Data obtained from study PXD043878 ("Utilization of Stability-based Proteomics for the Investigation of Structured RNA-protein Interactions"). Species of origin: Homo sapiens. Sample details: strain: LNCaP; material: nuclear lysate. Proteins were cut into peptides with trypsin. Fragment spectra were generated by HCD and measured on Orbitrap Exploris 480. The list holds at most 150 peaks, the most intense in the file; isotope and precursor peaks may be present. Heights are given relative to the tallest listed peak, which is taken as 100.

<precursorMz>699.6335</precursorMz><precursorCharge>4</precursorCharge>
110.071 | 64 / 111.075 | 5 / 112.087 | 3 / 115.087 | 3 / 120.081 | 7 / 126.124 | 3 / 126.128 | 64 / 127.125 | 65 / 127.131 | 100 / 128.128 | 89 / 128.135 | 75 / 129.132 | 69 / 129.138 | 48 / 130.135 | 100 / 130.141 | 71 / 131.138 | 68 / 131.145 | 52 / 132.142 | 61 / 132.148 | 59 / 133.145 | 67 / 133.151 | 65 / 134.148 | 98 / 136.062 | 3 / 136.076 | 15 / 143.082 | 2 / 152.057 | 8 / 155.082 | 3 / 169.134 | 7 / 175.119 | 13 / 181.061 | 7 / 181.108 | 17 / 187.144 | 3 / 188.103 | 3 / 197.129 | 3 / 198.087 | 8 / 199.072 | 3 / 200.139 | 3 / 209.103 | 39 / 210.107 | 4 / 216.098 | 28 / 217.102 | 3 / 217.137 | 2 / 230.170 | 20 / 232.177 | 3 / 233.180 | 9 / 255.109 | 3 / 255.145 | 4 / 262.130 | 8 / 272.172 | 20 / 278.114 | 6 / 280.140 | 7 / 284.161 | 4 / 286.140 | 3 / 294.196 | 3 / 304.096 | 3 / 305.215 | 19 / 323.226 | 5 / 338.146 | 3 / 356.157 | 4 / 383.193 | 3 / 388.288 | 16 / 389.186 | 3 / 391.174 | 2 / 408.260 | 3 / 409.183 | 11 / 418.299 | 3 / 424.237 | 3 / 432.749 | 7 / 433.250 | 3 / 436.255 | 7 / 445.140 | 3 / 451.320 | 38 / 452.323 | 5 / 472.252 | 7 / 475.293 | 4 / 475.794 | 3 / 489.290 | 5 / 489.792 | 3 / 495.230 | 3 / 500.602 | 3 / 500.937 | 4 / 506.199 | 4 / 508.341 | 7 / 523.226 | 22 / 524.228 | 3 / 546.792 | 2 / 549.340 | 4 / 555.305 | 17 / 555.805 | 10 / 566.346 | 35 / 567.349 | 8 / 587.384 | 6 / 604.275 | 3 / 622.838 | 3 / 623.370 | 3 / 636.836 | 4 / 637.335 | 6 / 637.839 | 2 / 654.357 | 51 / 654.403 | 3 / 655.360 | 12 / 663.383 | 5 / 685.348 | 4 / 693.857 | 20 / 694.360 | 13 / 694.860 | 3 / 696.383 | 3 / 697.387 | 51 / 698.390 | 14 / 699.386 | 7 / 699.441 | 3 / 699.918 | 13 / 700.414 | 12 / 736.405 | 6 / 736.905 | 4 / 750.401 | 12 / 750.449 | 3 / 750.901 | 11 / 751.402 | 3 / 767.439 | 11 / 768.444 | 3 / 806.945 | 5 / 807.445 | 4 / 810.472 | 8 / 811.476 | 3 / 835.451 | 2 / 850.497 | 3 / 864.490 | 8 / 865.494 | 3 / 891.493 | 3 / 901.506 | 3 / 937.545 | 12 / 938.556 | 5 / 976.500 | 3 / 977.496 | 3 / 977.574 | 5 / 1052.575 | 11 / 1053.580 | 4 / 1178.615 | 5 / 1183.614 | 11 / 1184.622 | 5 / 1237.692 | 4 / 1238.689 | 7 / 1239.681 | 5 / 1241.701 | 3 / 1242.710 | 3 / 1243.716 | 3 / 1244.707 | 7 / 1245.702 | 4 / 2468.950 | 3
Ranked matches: {"HAAENPGK[TMTpro]YNILGTNTIMDK[TMTpro]": "99%"}
Mods: a TMTpro tag on K8 and a TMTpro tag on K20
Calculated monoisotopic mass: 2794.4933 Da
Precursor error: +4.1 ppm
Share of listed intensity explained: 79%
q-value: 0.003
Order taken from the database: H1-A2, P6-K8, T14-T16
Ions assigned: imm(H) (110.07), imm(H) iso1 (111.08), int AA-CO (115.09), reporter ion (126.12), reporter ion (126.13), reporter ion (127.13), reporter ion (127.13), reporter ion (128.13), reporter ion (128.14), reporter ion (129.13), reporter ion (129.14), reporter ion (130.14), reporter ion (130.14), reporter ion (131.14), reporter ion (131.15), reporter ion (132.14), reporter ion (132.15), reporter ion (133.15), reporter ion (133.15), reporter ion (134.15), imm(Y) (136.08), int AA (143.08), int PG (155.08), a2 (181.11), int TN-CO (188.10), int TN-H2O (198.09), b2 (209.10), b2 iso1 (210.11), int TN (216.10), int TN iso1 (217.10), b3-H2O (262.13), int YN (278.11), b3 (280.14), intact tag (305.22), b4-H2O (391.17), b4 (409.18), y1 (451.32), y1 iso1 (452.32), a5 (495.23), b11³⁺ (500.60), b11³⁺ iso1 (500.94), b5-NH3 (506.20), b5 (523.23), b5 iso1 (524.23), b8-NH3²⁺ (546.79), b8²⁺ (555.31), b8²⁺ iso1 (555.81), y2 (566.35), y2 iso1 (567.35), int PGK[TMTpro] (587.38), b9²⁺ (636.84), b9²⁺ iso1 (637.34), b9²⁺ iso2 (637.84), b10-NH3²⁺ (685.35), b10²⁺ (693.86), b10²⁺ iso1 (694.36), b10²⁺ iso2 (694.86), y3 (697.39), y3 iso1 (698.39), b11²⁺ (750.40), int PGK[TMTpro]Y (750.45), b11²⁺ iso1 (750.90), b11²⁺ iso2 (751.40), int GK[TMTpro]YN (767.44), int GK[TMTpro]YN iso1 (768.44), b12²⁺ (806.95), b12²⁺ iso1 (807.45), y4 (810.47), y4 iso1 (811.48), b13²⁺ (835.45), int PGK[TMTpro]YN (864.49), int PGK[TMTpro]YN iso1 (865.49), int PGK[TMTpro]YNI (977.57)